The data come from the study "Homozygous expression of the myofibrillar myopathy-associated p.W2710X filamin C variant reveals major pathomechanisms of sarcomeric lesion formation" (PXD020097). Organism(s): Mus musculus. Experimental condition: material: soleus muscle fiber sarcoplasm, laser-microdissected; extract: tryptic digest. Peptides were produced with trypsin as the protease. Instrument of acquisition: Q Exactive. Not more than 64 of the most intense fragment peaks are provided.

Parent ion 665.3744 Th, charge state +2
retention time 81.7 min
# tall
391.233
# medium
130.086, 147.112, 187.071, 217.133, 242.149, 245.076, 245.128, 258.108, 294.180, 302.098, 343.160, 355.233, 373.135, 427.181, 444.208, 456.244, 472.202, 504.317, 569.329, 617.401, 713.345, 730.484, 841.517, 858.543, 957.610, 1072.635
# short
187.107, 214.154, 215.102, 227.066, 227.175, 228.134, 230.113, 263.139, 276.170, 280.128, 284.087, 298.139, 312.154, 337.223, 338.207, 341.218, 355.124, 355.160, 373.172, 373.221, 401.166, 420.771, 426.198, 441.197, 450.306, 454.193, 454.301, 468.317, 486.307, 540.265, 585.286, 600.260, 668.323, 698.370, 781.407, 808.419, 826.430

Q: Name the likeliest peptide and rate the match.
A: AGEDVQLLIPFK (prob. 99%)

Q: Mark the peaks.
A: 130.086 y_1-NH3, 147.112 y_1, 187.071 int. GE, 187.107 int. DV-CO, 214.154 int. QL-CO, 215.102 int. DV, 217.133 int. PF-CO, 227.066 int. ED-H2O, 227.175 int. LL, 228.134 int. VQ, 230.113 a_3, 242.149 int. QL, 245.076 int. ED, 245.128 int. PF, 258.108 b_3, 276.170 y_2-H2O, 284.087 int. GED-H2O, 294.180 y_2, 302.098 int. GED, 341.218 int. VQL, 343.160 int. DVQ, 355.124 b_4-H2O, 355.233 int. QLL, 373.135 b_4, 373.221 y_3-H2O, 391.233 y_3, 401.166 int. GEDV, 444.208 a_5, 454.193 b_5-H2O, 454.301 int. VQLL, 456.244 int. DVQL, 468.317 int. QLLI, 472.202 b_5, 486.307 y_4-H2O, 504.317 y_4, 600.260 b_6, 617.401 y_5, 713.345 b_7, 730.484 y_6, 808.419 b_8-H2O, 826.430 b_8, 841.517 y_7-NH3, 858.543 y_7, 957.610 y_8, 1072.635 y_9

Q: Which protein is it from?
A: Titin (Ttn, A2ASS6), residues 29074 to 29085.

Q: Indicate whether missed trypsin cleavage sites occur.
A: No missed cleavages.